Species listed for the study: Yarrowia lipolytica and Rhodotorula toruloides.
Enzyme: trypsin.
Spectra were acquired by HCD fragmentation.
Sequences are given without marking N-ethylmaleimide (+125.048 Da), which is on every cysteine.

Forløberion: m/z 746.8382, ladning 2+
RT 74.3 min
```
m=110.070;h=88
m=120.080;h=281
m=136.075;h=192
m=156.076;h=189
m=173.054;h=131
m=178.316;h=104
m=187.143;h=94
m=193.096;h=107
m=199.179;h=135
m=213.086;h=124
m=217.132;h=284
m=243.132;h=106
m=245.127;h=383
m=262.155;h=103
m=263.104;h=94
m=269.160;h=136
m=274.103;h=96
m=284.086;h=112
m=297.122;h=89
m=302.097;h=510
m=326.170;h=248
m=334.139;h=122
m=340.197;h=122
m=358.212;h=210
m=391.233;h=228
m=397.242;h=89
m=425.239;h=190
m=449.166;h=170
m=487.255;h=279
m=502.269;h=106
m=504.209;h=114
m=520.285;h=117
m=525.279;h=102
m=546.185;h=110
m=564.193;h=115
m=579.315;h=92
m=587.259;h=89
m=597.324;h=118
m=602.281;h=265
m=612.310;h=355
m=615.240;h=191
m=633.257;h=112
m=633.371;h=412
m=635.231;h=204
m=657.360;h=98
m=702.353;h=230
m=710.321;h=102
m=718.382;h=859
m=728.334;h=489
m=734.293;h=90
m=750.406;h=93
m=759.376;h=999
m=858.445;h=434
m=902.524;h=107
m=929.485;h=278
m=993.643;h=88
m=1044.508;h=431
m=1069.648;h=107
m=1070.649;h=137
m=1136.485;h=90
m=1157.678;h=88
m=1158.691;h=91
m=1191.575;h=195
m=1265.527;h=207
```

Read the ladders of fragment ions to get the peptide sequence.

The neutral mass calculated from the precursor m/z 746.8382 and charge 2+ is 1491.662 Da.

From a start of water plus a proton (19.018), the y ions read from the C-terminal end:
y1 156.076: +137.058 = H
y2 269.160: +113.084 = L/I
y3 340.197: +71.037 = A
y5 525.279: +185.082 = a gap that may be A + N, or G + Q (this step gives no order)
y6 612.310: +87.031 = S
y7 759.376: +147.066 = F
y8 858.445: +99.069 = V
y9 929.485: +71.040 = A
y10 1044.508: +115.023 = D
y11 1191.575: +147.067 = F
End of the y ladder to MH+: 301.09 = a gap that may be D + W (this step gives no order)

b-ion series, N-terminus onward, starting at 1.007 (a proton):
b2 173.054: +172.047 = a gap that may be D + G (this step gives no order)
b3 302.097: +129.043 = E
b4 449.166: +147.069 = F
b5 564.193: +115.027 = D
b6 635.231: +71.038 = A
b7 734.293: +99.062 = V

From these steps alone: [172.047 Da]EFDAVFS[185.082 Da]ALH. L = Leu or Ile.

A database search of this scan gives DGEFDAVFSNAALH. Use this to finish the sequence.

The gap of 172.047 is DG, calculated 172.048.
The gap of 185.082 is NA, calculated 185.080.
The peptide's calculated mass is 1491.663 Da.

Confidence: high, 99%
Fragment assignments:
759.376: y7
302.097: b3
858.445: y8
1044.508: y10
612.310: y6
120.080: immonium F
929.485: y9
635.231: b6
1191.575: y11
156.076: y1
449.166: b4
269.160: y2
173.054: b2
334.139: internal-GEF
340.197: y3
564.193: b5
284.086: b3-H2O
546.185: b5-H2O
525.279: y5
274.103: a3
263.104: internal-FD
734.293: b7
110.070: immonium H